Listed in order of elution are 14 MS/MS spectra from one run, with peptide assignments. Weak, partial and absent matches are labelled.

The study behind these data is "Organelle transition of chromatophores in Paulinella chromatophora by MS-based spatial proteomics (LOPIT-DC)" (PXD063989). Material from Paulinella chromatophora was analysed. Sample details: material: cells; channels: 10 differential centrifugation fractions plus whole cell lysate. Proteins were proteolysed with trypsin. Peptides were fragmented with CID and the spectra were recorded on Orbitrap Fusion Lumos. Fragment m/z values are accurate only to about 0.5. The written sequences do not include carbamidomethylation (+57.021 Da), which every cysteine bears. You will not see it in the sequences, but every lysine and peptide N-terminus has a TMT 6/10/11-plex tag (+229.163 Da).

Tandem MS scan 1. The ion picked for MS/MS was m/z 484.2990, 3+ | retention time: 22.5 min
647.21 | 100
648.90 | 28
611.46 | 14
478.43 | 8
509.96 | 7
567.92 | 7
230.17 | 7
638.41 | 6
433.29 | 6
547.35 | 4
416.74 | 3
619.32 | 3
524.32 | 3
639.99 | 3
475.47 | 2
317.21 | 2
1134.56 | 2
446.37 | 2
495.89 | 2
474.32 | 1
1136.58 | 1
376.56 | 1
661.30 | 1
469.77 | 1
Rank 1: SSAKGEGK - almost certain
Fragment ions: 433.29 y2, 619.32 y4, 524.32 y6++, 567.92 y7++, 317.21 b1, 475.47 b3, 416.74 b4++, 509.96 b6++, 478.43 precursor-H2O+++

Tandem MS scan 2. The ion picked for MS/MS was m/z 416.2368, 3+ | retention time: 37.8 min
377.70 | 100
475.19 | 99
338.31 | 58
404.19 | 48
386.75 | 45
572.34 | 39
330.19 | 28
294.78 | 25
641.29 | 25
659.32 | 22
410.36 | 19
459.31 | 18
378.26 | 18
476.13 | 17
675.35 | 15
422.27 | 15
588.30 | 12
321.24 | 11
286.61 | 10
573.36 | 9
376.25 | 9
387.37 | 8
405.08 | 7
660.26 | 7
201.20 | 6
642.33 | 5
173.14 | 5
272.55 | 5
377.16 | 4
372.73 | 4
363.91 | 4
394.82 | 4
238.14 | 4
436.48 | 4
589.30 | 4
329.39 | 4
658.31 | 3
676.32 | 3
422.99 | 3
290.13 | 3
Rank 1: ASAISIANDR - almost certain
Fragment ions: 290.13 y2, 404.19 y3, 475.19 y4, 238.14 y4++, 588.30 y5, 294.78 y5++, 675.35 y6, 338.31 y6++, 394.82 y7++, 459.31 b3, 572.34 b4, 659.32 b5, 330.19 b5++, 386.75 b6++, 422.27 b7++, 658.31 y6-NH3, 321.24 b5-H2O++, 377.70 b6-H2O++, 410.36 precursor-H2O+++, 405.08 y3 isotope, 476.13 y4 isotope, 573.36 b4 isotope, 589.30 y5 isotope, 660.26 b5 isotope, 676.32 y6 isotope

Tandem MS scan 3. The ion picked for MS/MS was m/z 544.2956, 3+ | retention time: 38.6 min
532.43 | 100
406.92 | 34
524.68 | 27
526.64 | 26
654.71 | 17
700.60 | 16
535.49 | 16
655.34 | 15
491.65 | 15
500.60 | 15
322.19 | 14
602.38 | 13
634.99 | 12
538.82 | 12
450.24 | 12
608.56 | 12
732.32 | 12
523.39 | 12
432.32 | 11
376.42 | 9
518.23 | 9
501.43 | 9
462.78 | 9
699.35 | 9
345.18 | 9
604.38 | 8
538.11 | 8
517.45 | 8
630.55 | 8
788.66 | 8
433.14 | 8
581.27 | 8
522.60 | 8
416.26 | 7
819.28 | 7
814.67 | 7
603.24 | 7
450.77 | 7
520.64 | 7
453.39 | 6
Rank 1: SNGPNLSTNTAIGR - highly likely
Fragment ions: 345.18 y3, 416.26 y4, 517.45 y5, 732.32 y7, 819.28 y8, 699.35 b5, 406.92 b6++, 450.24 b7++, 500.60 b8++, 608.56 b10++, 700.60 b12++, 634.99 b11-H2O++

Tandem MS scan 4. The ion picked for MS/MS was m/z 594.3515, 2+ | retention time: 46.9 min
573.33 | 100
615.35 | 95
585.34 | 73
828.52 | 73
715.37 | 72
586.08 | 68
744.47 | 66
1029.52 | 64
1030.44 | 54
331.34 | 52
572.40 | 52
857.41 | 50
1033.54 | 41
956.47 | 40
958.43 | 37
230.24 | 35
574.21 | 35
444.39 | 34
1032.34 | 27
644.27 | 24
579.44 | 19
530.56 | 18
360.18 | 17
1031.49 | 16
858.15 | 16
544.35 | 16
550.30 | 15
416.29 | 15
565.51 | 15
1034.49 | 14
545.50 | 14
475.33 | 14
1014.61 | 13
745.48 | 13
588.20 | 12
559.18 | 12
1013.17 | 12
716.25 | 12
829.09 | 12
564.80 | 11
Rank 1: TIEAALQGR - almost certain
Fragment ions: 360.18 y3, 544.35 y5, 615.35 y6, 744.47 y7, 857.41 y8, 331.34 b1, 444.39 b2, 573.33 b3, 644.27 b4, 715.37 b5, 828.52 b6, 956.47 b7, 416.29 a2, 585.34 precursor-H2O++, 574.21 b3 isotope, 716.25 b5 isotope, 745.48 y7 isotope

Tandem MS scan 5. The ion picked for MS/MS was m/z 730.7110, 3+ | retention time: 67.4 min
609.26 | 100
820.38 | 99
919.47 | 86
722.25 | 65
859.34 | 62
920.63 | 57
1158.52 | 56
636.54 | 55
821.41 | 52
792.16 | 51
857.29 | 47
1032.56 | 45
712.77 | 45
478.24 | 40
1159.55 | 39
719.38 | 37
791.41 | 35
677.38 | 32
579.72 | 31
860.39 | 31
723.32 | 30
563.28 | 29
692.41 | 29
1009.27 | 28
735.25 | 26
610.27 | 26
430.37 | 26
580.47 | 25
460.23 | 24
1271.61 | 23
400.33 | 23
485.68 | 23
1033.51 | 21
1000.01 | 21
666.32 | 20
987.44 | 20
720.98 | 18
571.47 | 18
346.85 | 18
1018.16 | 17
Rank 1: AVYEQVLGNQHIMSSER - almost certain
Fragment ions: 478.24 y4, 609.26 y5, 722.25 y6, 859.34 y7, 430.37 y7++, 987.44 y8, 1158.52 y10, 579.72 y10++, 1271.61 y11, 636.54 y11++, 400.33 b2, 563.28 b3, 692.41 b4, 346.85 b4++, 820.38 b5, 919.47 b6, 1032.56 b7, 666.32 b10++, 735.25 b11++, 791.41 b12++, 857.29 b13++, 460.23 y4-H2O or b6++, 485.68 y8-NH3++ or y8-H2O++, 610.27 y5 isotope, 723.32 y6 isotope, 821.41 b5 isotope, 860.39 y7 isotope, 920.63 b6 isotope, 1033.51 b7 isotope, 1159.55 y10 isotope

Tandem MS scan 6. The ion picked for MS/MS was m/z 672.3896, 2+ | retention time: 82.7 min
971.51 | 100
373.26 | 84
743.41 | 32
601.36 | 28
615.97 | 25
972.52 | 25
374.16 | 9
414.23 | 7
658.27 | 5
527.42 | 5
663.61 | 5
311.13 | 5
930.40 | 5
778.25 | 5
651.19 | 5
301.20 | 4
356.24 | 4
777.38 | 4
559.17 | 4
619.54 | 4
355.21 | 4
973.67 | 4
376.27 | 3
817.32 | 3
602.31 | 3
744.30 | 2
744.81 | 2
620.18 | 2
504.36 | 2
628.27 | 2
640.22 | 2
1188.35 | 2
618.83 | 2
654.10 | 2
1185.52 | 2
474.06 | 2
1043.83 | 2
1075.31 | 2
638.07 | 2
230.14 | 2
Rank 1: ALITDLDPTR - almost certain
Fragment ions: 373.26 y3, 601.36 y5, 817.32 y7, 930.40 y8, 301.20 b1, 414.23 b2, 527.42 b3, 628.27 b4, 743.41 b5, 971.51 b7, 355.21 y3-H2O, 356.24 y3-NH3, 374.16 y3 isotope, 602.31 y5 isotope, 744.30 b5 isotope, 972.52 b7 isotope

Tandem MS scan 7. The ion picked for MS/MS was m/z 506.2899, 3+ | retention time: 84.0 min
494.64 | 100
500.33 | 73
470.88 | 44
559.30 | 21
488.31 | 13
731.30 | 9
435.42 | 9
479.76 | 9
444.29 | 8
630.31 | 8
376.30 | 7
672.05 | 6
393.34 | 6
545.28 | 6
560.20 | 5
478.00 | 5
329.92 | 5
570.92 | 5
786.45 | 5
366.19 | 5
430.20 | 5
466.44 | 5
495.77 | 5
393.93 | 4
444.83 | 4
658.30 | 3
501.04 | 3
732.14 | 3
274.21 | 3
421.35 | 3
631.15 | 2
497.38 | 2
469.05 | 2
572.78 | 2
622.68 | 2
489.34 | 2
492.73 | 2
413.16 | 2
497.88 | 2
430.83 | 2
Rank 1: LSDLQTAADVVR - almost certain
Fragment ions: 274.21 y2, 488.31 y4, 559.30 y5, 630.31 y6, 731.30 y7, 366.19 y7++, 545.28 b3, 658.30 b4, 786.45 b5, 444.29 b6++, 479.76 b7++, 572.78 b9++, 435.42 b6-H2O++, 470.88 b7-H2O++, 500.33 precursor-H2O+++, 489.34 y4 isotope, 560.20 y5 isotope, 631.15 y6 isotope, 732.14 y7 isotope

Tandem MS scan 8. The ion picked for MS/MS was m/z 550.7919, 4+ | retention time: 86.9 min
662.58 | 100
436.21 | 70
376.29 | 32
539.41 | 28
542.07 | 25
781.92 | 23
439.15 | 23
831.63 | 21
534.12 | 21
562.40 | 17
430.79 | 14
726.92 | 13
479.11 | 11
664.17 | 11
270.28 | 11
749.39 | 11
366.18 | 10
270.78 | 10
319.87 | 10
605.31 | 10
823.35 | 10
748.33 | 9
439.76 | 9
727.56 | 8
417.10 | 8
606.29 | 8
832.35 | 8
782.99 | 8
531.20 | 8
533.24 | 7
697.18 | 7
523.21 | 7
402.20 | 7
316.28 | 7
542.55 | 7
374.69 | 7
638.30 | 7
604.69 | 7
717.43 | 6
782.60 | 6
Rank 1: FANWEDGDRIEVYK - almost certain
Fragment ions: 376.29 y1, 539.41 y2, 270.28 y2++, 638.30 y3, 319.87 y3++, 605.31 y8++, 662.58 y9++, 726.92 y10++, 562.40 b3, 748.33 b4, 717.43 b10++, 781.92 b11++, 831.63 b12++, 749.39 y4-H2O, 436.21 y9-H2O+++

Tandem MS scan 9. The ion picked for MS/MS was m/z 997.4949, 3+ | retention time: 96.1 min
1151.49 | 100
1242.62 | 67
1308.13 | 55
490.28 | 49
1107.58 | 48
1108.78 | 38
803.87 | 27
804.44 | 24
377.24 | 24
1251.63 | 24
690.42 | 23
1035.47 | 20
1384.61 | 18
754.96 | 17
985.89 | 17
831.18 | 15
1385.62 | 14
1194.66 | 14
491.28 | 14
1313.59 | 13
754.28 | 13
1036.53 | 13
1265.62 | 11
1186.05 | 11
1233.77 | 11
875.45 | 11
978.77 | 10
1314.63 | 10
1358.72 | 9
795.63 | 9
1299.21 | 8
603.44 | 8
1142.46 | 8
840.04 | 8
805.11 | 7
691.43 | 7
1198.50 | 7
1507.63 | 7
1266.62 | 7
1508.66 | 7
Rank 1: NVTGTEYISANQVADYCNASIITTR - almost certain
Fragment ions: 377.24 y3, 490.28 y4, 603.44 y5, 690.42 y6, 875.45 y8, 1035.47 y9, 1198.50 y10, 1313.59 y11, 1384.61 y12, 1107.58 b8, 1265.62 b10, 1507.63 b12, 754.28 b12++, 803.87 b13++, 978.77 b16++, 1151.49 b19++, 1308.13 b22++, 1142.46 b19-H2O++ or b19-NH3++, 1194.66 b9 or b20++, 491.28 y4 isotope, 691.43 y6 isotope, 1036.53 y9 isotope, 1266.62 b10 isotope, 1314.63 y11 isotope, 1385.62 y12 isotope, 1508.66 b12 isotope

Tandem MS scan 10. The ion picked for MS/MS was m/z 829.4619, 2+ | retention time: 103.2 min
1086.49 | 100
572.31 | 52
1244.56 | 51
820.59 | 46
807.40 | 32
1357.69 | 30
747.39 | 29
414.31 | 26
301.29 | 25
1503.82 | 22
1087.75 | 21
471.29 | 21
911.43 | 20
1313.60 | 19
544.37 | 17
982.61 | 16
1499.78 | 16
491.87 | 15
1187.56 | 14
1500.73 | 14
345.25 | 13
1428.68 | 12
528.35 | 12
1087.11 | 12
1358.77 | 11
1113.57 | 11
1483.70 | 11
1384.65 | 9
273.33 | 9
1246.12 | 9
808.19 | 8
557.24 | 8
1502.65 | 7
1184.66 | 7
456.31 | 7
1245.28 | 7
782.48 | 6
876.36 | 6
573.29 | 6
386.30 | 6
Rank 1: ALGTPLEAMAEAVR - almost certain
Fragment ions: 345.25 y3, 747.39 y7, 876.36 y8, 1086.49 y10, 1187.56 y11, 1244.56 y12, 1357.69 y13, 301.29 b1, 414.31 b2, 471.29 b3, 572.31 b4, 782.48 b6, 911.43 b7, 982.61 b8, 1113.57 b9, 1184.66 b10, 1313.60 b11, 1384.65 b12, 1483.70 b13, 456.31 y4-H2O, 528.35 y5-NH3, 273.33 a1, 386.30 a2, 544.37 a4, 820.59 precursor-H2O++, 573.29 b4 isotope, 1358.77 y13 isotope

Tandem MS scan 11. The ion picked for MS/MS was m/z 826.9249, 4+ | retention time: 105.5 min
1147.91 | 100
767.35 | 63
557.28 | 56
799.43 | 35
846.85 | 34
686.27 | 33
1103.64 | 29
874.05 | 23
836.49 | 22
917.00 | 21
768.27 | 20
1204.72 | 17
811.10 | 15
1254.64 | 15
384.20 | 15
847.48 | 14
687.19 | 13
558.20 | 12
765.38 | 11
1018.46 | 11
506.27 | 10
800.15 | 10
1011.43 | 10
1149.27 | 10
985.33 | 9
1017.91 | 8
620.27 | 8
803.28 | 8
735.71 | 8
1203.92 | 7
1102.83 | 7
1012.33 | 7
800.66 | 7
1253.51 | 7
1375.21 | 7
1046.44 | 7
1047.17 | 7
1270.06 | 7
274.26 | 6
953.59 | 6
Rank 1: TAAFM[Oxidation]PM[Oxidation]PEVSINRVEGLSDVLEPGEVR - highly likely
Fragment ions: 274.26 y2, 557.28 y5, 686.27 y6, 799.43 y7, 985.33 y18++, 1147.91 y21++, 765.38 y21+++, 1270.06 y23++, 846.85 y23+++, 620.27 b4, 767.35 b5, 1011.43 b7, 506.27 b7++, 953.59 b15++, 1018.46 b16++, 1046.44 b17++, 1102.83 b18++, 1203.92 b20++, 836.49 a6, 384.20 b2-H2O or b5++, 558.20 y5 isotope, 687.19 y6 isotope, 768.27 b5 isotope, 1012.33 b7 isotope

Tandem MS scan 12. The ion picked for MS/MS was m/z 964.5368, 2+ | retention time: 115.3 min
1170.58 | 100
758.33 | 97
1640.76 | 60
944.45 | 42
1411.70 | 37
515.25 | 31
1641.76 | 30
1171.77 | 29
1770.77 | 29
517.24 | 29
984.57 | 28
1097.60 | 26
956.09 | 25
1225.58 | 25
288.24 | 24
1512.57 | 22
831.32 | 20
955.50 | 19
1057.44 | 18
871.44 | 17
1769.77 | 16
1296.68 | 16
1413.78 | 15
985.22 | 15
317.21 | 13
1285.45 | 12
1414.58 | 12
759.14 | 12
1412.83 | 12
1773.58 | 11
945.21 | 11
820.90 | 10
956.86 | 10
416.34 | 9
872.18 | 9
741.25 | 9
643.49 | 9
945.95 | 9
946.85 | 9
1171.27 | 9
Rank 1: SVVQDLILQADNDLR - almost certain
Fragment ions: 288.24 y2, 517.24 y4, 831.32 y7, 944.45 y8, 1057.44 y9, 1170.58 y10, 1413.78 y12, 317.21 b1, 515.25 b3, 758.33 b5, 871.44 b6, 984.57 b7, 1097.60 b8, 1225.58 b9, 1296.68 b10, 1411.70 b11, 1640.76 b13, 741.25 b5-NH3, 416.34 b2 or y7++, 643.49 y11++ or b4, 955.50 precursor-H2O++, 759.14 b5 isotope, 1412.83 b11 isotope, 1641.76 b13 isotope

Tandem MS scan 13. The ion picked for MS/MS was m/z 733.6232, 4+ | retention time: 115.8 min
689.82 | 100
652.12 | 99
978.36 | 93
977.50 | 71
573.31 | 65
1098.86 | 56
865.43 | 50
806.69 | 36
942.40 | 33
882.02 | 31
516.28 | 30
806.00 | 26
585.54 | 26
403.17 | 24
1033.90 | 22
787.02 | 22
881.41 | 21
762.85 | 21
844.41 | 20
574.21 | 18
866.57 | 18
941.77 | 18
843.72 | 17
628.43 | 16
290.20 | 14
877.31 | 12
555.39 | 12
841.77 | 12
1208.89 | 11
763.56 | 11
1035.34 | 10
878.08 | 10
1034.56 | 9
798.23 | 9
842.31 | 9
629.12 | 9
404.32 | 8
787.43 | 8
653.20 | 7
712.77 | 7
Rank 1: VTADTNRDQFFSAAEAIEYGLIDR - almost certain
Fragment ions: 290.20 y2, 403.17 y3, 516.28 y4, 573.31 y5, 865.43 y7, 978.36 y8, 689.82 b10++, 762.85 b11++, 806.69 b12++, 841.77 b13++, 877.31 b14++, 942.40 b15++, 977.50 b16++, 1033.90 b17++, 1098.86 b18++, 1208.89 b20++, 555.39 y5-H2O, 404.32 y3 isotope, 574.21 y5 isotope, 866.57 y7 isotope

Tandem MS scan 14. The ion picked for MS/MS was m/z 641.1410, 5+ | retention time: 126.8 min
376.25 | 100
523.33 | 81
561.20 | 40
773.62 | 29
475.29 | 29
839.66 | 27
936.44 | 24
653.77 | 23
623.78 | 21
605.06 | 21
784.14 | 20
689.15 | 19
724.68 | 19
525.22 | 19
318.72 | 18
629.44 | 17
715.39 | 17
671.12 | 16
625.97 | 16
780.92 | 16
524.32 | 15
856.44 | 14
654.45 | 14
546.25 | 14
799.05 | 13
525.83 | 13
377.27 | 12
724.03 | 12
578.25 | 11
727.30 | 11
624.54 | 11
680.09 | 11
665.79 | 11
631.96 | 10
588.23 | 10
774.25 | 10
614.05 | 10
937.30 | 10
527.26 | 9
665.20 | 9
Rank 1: VYEADELASGENVAFAGGGITDGLLFK - about even
Fragment ions: 376.25 y1, 523.33 y2, 318.72 y3++, 936.44 b6, 561.20 b8++, 377.27 y1 isotope, 524.32 y2 isotope, 937.30 b6 isotope